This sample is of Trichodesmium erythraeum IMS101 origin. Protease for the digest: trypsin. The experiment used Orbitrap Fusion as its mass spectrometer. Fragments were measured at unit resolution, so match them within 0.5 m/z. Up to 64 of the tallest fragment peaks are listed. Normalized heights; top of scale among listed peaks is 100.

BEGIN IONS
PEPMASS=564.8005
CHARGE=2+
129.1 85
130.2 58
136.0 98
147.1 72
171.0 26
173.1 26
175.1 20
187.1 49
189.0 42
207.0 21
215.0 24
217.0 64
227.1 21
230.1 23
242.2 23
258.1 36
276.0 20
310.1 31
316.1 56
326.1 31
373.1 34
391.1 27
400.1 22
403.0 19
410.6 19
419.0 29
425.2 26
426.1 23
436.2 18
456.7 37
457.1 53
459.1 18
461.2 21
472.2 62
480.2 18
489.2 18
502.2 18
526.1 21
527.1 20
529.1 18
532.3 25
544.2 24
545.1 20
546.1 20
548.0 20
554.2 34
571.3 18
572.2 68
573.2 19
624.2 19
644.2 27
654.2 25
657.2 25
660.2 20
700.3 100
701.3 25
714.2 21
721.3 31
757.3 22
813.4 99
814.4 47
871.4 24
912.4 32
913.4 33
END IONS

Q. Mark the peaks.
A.
mz,ion
147.1,y1 +K
310.1,y2 +Y
457.1,y3 +F
572.2,y4 +D
700.3,y5 +K
813.4,y6 +L
912.4,y7 +V
456.7,y7(2+)
217.0,b2 +TD
316.1,b3 +V
129.1,y1-18
654.2,b6-18
189.0,a2
136.0,immonium Y
573.2,y4 M+1
701.3,y5 M+1
814.4,y6 M+1

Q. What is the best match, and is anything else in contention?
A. TDVLKDFYK
Assignment confidence: firm
Other candidates: none close

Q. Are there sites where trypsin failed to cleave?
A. 1 (after K5).

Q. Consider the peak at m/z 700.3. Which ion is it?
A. m/z 700.3, ion y5, the last 5 residues (KDFYK), charge 1+.